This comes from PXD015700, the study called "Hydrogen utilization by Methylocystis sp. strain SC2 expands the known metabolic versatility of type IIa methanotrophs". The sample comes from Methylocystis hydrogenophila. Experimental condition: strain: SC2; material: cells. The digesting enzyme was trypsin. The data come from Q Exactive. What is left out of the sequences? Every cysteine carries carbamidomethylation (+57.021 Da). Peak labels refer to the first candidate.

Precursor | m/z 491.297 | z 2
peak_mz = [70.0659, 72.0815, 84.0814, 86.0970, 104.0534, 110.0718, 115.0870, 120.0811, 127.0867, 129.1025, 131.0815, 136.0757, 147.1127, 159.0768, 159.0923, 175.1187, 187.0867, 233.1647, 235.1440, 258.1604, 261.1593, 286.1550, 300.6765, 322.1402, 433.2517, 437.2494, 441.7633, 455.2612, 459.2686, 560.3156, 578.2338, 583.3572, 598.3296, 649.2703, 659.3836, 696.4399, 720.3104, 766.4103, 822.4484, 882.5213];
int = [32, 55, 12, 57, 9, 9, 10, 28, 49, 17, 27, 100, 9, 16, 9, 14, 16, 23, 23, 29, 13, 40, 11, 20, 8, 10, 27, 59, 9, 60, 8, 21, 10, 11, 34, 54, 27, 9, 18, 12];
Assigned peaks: 147.11 -> y1; 455.26 -> y5; 583.36 -> y6; 696.44 -> y7; 882.52 -> y8; 441.76 -> y8++; 286.16 -> b2; 129.10 -> y1-H2O; 433.25 -> y8-NH3++; 258.16 -> a2; 70.07 -> imm(P); 72.08 -> imm(V); 84.08 -> imm(K-NH3); 86.10 -> imm(L/I); 159.09 -> imm(W)
Top hit: VWIKPGPGK (high)
Formula: C48H76N12O10; Monoisotopic mass: 980.5807 Da; Cleavages seen: 5 of 8; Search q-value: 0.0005; Protein: Small ribosomal subunit protein uS9 (rpsI, A0A3G8M594); Residues: 48-56; Observed mass: 980.579 Da; Residues whose order the peaks leave open: P5-G8
Probably co-isolated: SAYVTVNAR [z=2] - 159.08 -> b2; 175.12 -> y1; 322.14 -> b3; 459.27 -> y4; 560.32 -> y5; 659.38 -> y6; 822.45 -> y7